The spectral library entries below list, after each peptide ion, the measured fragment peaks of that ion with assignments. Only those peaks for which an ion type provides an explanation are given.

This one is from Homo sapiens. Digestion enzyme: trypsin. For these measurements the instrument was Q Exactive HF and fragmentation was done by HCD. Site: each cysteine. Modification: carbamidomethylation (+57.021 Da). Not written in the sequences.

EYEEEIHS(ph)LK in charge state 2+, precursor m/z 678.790
265.119 : 100.0 a2
669.785 : 55.1 p-H2O²⁺
466.278 : 47.0 y4-H3PO4
966.492 : 43.8 y8-H3PO4
629.802 : 43.4 p-H3PO4²⁺
260.197 : 42.5 y2
129.103 : 40.6 y1-H2O
147.113 : 38.7 y1
837.449 : 30.3 y7-H3PO4
275.103 : 27.6 b2-H2O
293.113 : 25.9 b2
404.145 : 25.0 b3-H2O
708.404 : 24.0 y6-H3PO4
136.076 : 21.2 Imm-Y
1064.467 : 18.8 y8
579.361 : 17.6 y5-H3PO4
329.218 : 16.7 y3-H3PO4
130.087 : 15.2 y1-NH3
427.196 : 14.9 y3
564.255 : 14.6 y4
614.269 : 10.2 y9²⁺
422.157 : 9.4 b3
1046.456 : 9.3 y8-H2O
806.380 : 9.3 y6
110.072 : 9.1 Imm-H
533.189 : 9.0 b4-H2O
788.371 : 8.1 y6-H2O
523.731 : 8.1 y8-H2O²⁺
662.231 : 7.6 b5-H2O
Probability: 99%

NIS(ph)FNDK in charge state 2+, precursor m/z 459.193
200.140 : 100.0 a2
592.273 : 69.9 y5-H3PO4
690.250 : 27.5 y5
410.204 : 15.5 p-H3PO4²⁺
523.253 : 14.4 y4
228.134 : 12.9 b2
129.103 : 11.3 y1-H2O
705.359 : 10.6 y6-H3PO4
358.175 : 10.4 y3-H2O
353.182 : 8.2 y6-H3PO4²⁺
262.140 : 7.9 y2
376.183 : 6.9 y3
211.108 : 6.9 b2-NH3
120.081 : 6.1 Imm-F
297.157 : 4.2 b3-H3PO4
130.087 : 3.9 y1-NH3
147.113 : 3.6 y1
402.170 : 3.1 y6²⁺
359.158 : 3.0 y3-NH3
Probability: 99%